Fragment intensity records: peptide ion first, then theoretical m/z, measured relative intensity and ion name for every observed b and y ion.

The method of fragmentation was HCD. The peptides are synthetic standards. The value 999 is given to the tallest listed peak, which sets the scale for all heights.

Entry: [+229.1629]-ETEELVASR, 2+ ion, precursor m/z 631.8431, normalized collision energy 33
> 175.119  999 "y1"
> 359.213  599 "b1"
> 545.341  400 "y5"
> 589.303  200 "b3"
> 718.346  400 "b4"
> 831.430  400 "b5"
> 930.498  200 "b6"

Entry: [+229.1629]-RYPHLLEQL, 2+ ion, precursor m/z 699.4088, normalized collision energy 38
> 132.102  30 "y1"
> 260.160  60 "y2"
> 386.271  200 "b1"
> 392.227  839 "b4++"
> 448.769  869 "b5++"
> 505.311  599 "b6++"
> 549.335  100 "b2"
> 569.832  999 "b7++"
> 633.861  370 "b8++"
> 783.446  230 "b4"
> 896.530  100 "b5"
> 1009.614  60 "b6"
> 1138.657  90 "b7"

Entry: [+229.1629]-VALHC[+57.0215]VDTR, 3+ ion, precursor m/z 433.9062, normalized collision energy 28
> 175.119  480 "y1"
> 276.167  999 "y2"
> 325.650  50 "y5++"
> 325.713  340 "b4++"
> 329.239  30 "b1"
> 391.194  130 "y3"
> 394.179  110 "y6++"
> 400.276  240 "b2"
> 405.728  250 "b5++"
> 455.263  50 "b6++"
> 490.262  240 "y4"
> 512.776  589 "b7++"
> 513.360  889 "b3"
> 650.293  490 "y5"
> 650.419  140 "b4"
> 787.352  40 "y6"

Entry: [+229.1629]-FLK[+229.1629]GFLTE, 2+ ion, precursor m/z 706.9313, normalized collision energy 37
> 148.060  40 "y1"
> 249.108  130 "y2"
> 377.239  380 "b1"
> 452.805  260 "b4++"
> 490.323  190 "b2"
> 526.339  999 "b5++"
> 582.881  799 "b6++"
> 633.405  370 "b7++"
> 847.581  40 "b3"
> 904.602  30 "b4"
> 923.540  130 "y6"
> 1036.624  190 "y7"
> 1051.670  70 "b5"

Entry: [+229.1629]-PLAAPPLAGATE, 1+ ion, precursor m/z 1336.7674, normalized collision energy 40
> 249.108  40 "y2"
> 327.223  50 "b1"
> 440.307  909 "b2"
> 448.204  10 "y5"
> 511.344  999 "b3"
> 582.381  280 "b4"
> 658.341  30 "y7"
> 679.434  10 "b5"
> 755.393  60 "y8"

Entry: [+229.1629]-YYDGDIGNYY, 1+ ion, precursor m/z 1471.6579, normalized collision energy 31
> 393.234  190 "b1"
> 556.297  110 "b2"
> 671.324  509 "b3"
> 728.345  60 "b4"
> 843.372  999 "b5"
> 956.456  180 "b6"
> 1013.478  150 "b7"
> 1127.521  290 "b8"
> 1290.584  100 "b9"

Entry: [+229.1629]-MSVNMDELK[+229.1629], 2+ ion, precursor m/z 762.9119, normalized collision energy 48
> 361.211  959 "b1"
> 376.276  589 "y1"
> 448.243  999 "b2"
> 489.360  240 "y2"
> 547.311  230 "b3"
> 618.402  160 "y3"
> 661.354  330 "b4"
> 733.429  40 "y4"
> 792.395  40 "b5"
> 864.470  30 "y5"
> 907.422  220 "b6"
> 978.513  20 "y6"
> 1036.464  40 "b7"